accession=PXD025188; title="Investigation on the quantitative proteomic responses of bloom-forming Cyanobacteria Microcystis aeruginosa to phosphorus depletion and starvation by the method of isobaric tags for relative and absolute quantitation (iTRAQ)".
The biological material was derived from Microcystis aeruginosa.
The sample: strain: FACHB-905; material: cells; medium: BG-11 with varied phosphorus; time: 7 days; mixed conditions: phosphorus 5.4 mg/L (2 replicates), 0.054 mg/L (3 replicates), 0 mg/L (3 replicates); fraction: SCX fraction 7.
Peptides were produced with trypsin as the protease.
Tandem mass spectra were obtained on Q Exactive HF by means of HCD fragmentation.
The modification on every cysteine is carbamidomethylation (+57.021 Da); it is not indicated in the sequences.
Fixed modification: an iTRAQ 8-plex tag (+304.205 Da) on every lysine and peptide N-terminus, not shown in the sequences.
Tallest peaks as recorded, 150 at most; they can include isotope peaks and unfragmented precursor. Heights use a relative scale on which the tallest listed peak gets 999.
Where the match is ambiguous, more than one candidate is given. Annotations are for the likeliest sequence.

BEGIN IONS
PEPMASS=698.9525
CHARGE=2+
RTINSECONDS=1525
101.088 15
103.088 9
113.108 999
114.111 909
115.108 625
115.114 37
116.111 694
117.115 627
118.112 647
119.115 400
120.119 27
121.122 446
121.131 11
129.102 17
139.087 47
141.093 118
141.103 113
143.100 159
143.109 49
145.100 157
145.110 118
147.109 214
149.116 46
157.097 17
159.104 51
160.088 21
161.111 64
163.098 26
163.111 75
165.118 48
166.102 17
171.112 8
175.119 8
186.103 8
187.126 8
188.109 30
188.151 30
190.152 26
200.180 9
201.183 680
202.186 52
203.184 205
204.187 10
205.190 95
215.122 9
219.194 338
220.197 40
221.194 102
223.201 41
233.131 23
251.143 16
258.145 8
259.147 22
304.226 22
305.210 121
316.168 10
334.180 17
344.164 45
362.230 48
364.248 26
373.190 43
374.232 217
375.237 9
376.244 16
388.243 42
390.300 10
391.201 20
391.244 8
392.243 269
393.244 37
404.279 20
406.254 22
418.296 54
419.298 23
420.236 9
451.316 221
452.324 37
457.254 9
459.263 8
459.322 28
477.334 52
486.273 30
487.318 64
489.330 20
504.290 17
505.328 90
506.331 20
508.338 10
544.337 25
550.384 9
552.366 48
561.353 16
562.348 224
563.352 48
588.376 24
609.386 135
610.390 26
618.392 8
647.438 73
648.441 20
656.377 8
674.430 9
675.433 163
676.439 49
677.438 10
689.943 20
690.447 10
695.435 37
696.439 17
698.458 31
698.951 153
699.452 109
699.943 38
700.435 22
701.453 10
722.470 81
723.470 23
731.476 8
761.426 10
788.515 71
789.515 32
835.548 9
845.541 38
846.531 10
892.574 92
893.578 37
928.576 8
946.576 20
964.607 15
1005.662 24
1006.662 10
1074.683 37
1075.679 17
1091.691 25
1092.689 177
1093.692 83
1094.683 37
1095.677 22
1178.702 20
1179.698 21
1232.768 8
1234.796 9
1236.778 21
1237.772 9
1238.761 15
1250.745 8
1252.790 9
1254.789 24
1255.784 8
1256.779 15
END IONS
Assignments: 113.108 [reporter] | 114.111 [reporter] | 116.111 [reporter] | 118.112 [reporter] | 117.115 [reporter] | 115.108 [reporter] | 121.122 [reporter] | 119.115 [reporter] | 392.243 [b1] | 562.348 [b3] | 451.316 [y1] | 675.433 [b4] | 698.951 [precursor²⁺] | 609.386 [y3] | 305.210 [whole tag] | 699.452 [precursor²⁺ M+1] | 892.574 [y6] | 505.328 [b2] | 722.470 [y4] | 647.438 [a4] | 788.515 [b5] | 487.318 [b2-H2O] | 477.334 [a2] | 676.439 [b4 M+1] | 552.366 [y2] | 563.352 [b3 M+1] | 845.541 [b6] | 115.114 [reporter] | 393.244 [b1 M+1] | 893.578 [y6 M+1] | 789.515 [b5 M+1] | 120.119 [reporter] | 610.390 [y3 M+1] | 364.248 [a1] | 544.337 [b3-H2O] | 1005.662 [y7] | 723.470 [y4 M+1] | 506.331 [b2 M+1] | 946.576 [b7] | 689.943 [precursor-H2O²⁺] | 648.441 [a4 M+1] | 1006.662 [y7 M+1] | 690.447 [precursor-H2O²⁺ M+1] | 677.438 [b4 M+2] | 835.548 [y5] | 928.576 [b7-H2O]
Sequences that fit: {"SIGILGTK": "99%"}
Modified residues: only the fixed ones
Elemental formula: C49[13C]14H113N15[15N]2O17
Theoretical neutral mass: 1395.8911 Da
Mass error: -0.4 ppm
Intensity explained: 62%
Protein match: Large ribosomal subunit protein uL3 (rplC, B0JI03)
Position in protein: 2-9
Neutral mass: 1395.890 Da
Order taken from the database: none